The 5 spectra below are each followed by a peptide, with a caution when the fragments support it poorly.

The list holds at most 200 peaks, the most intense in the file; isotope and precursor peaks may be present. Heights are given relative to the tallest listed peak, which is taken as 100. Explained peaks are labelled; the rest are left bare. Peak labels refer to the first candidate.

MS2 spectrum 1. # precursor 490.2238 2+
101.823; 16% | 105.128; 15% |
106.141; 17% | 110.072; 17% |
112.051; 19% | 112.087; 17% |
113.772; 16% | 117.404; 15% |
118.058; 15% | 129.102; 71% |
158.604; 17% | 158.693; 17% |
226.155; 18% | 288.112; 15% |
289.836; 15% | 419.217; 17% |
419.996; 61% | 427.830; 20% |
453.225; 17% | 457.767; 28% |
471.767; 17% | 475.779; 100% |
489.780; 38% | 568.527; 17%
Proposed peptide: no peptide assigned

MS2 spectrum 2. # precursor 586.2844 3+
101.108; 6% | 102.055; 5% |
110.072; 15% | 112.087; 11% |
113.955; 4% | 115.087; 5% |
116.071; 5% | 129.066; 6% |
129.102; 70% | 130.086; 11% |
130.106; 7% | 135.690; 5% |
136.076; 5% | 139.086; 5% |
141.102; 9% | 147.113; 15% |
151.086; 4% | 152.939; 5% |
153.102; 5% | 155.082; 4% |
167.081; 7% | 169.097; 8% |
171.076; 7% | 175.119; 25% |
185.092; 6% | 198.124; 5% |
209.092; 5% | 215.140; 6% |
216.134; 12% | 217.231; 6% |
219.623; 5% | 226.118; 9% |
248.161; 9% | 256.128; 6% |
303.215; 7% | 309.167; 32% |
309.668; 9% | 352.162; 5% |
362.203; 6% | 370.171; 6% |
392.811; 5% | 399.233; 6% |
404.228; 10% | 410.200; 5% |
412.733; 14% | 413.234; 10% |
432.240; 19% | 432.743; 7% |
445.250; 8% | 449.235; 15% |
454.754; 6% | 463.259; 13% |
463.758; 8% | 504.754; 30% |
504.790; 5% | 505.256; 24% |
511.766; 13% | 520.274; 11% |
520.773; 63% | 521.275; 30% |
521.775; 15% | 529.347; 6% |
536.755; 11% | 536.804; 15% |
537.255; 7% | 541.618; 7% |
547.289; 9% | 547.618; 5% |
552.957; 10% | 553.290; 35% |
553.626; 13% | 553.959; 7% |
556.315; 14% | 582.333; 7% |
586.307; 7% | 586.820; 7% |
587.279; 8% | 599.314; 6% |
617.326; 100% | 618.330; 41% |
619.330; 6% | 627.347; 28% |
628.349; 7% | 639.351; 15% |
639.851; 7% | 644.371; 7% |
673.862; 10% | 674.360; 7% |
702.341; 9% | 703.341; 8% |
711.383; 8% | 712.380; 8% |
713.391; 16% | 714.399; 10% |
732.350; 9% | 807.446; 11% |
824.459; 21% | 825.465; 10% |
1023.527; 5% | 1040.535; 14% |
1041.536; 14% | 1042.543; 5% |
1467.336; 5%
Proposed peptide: unidentified

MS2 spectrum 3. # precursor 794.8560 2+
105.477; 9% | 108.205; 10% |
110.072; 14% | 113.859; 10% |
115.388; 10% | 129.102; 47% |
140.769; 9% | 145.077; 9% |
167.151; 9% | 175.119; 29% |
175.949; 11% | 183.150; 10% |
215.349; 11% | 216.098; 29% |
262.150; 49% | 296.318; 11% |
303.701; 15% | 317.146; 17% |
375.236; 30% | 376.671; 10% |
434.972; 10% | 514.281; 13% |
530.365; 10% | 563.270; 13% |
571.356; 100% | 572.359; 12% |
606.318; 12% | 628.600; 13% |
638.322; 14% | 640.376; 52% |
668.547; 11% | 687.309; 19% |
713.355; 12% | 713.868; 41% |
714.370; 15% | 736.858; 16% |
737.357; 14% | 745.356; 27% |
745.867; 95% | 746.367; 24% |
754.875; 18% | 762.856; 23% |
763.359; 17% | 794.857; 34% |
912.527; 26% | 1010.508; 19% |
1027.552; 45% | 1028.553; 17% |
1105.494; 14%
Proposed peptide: unassigned

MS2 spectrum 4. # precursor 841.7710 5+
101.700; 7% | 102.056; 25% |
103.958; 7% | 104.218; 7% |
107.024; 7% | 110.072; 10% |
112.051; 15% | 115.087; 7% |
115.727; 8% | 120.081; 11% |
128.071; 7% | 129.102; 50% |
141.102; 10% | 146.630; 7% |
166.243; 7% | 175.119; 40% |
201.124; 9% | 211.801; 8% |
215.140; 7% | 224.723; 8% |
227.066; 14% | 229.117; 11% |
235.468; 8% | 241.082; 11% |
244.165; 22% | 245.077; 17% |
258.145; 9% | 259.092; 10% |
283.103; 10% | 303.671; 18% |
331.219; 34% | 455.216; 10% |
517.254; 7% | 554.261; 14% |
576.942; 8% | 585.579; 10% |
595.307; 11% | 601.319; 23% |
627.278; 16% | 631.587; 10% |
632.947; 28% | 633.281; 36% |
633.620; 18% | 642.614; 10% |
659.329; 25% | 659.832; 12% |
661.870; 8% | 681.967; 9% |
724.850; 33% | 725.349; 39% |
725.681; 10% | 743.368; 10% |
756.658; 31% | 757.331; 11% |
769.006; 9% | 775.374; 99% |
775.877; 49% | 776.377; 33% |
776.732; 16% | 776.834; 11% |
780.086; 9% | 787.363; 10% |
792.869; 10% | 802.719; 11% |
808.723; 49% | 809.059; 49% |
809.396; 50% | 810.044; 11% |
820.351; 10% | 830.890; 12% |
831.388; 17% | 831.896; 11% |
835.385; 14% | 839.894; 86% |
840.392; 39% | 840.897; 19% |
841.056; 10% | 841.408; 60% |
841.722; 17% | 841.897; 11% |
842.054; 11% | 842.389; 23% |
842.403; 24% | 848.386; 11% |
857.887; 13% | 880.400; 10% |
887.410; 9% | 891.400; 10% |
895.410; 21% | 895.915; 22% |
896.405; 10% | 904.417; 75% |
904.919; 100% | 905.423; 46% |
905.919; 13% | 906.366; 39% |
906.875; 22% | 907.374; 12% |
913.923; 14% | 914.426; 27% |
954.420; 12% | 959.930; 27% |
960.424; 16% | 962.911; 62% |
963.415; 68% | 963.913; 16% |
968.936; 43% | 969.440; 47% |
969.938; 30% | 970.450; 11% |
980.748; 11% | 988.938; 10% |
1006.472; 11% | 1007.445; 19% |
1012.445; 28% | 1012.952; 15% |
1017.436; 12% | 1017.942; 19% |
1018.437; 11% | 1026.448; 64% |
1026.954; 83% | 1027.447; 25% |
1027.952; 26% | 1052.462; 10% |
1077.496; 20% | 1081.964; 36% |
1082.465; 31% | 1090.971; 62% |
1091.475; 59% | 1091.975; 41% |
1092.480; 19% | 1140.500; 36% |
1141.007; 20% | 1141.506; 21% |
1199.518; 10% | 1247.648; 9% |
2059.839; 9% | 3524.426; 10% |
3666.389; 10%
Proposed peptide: unknown

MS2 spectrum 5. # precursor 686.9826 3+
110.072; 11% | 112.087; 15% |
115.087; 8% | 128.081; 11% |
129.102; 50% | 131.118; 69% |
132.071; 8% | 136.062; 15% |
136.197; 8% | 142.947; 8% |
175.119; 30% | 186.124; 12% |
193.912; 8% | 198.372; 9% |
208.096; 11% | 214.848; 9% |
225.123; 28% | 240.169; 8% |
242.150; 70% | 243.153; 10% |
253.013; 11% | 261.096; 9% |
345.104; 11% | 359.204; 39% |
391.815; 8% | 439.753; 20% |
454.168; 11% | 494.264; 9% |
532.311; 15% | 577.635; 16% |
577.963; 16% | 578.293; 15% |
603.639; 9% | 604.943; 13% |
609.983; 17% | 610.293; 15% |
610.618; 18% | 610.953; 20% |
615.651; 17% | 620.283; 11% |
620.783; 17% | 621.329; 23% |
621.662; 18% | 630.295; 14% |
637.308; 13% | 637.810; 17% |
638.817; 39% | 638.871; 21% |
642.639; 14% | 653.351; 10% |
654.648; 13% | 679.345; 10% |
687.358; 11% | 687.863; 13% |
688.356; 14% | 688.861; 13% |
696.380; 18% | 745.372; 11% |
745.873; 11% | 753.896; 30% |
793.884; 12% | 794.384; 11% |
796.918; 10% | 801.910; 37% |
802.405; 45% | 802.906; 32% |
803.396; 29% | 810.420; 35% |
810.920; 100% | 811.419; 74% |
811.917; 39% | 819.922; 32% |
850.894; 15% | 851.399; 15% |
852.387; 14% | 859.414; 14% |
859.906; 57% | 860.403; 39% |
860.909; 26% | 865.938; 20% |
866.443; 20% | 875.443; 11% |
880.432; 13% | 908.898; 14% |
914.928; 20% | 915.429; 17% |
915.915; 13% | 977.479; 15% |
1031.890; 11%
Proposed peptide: none found

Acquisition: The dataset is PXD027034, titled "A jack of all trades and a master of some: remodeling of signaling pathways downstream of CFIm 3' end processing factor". This one is from Homo sapiens. The study examines the signalling pathways downstream of the mammalian 3' end processing factor CFIm. Human cell lines with siRNA knockdown or stable overexpression of CFIm25 (NUDT21) or CFIm68 (CPSF6) were profiled by multi-omics, including TMT-labelled proteome and phosphoproteome analysis. These runs are phosphopeptide-enriched TMT pools that each combine several conditions. The data come from Q Exactive HF.